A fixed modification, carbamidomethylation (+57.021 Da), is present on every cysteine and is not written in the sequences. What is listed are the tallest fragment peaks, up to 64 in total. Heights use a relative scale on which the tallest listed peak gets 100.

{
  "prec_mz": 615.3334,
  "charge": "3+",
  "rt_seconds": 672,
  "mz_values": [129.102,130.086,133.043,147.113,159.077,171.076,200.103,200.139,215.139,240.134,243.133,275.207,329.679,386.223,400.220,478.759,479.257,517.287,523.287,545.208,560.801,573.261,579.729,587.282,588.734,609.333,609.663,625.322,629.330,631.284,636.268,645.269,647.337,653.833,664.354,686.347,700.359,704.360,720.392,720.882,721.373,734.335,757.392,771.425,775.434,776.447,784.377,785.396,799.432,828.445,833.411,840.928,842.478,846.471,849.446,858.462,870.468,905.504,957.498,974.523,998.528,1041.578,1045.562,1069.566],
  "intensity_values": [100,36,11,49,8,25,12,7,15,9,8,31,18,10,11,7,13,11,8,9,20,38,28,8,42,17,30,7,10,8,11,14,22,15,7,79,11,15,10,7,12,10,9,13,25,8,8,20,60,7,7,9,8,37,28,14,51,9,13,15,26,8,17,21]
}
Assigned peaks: 147.113 = y1; 846.471 = y7; 974.523 = y8; 870.468 = b8; 998.528 = b9; 849.446 = b15++; 129.102 = y1-H2O; 130.086 = y1-NH3; 957.498 = y8-NH3; 478.759 = y8-H2O++; 479.257 = y8-NH3++; 840.928 = b15-NH3++; 842.478 = a8; 609.333 = parent-H2O+++; 609.663 = parent-NH3+++
Candidate sequences:
  ESALRLAEQN[Deamidated]ILSRDK, 0.30

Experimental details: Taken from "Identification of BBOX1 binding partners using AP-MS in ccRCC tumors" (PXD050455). Material from Homo sapiens was analysed. Experimental condition: material: cell-derived xenograft tumor; extract: HA-agarose immunoprecipitate, tryptic digest. Digestion: trypsin. Setup: Q Exactive HF, HCD.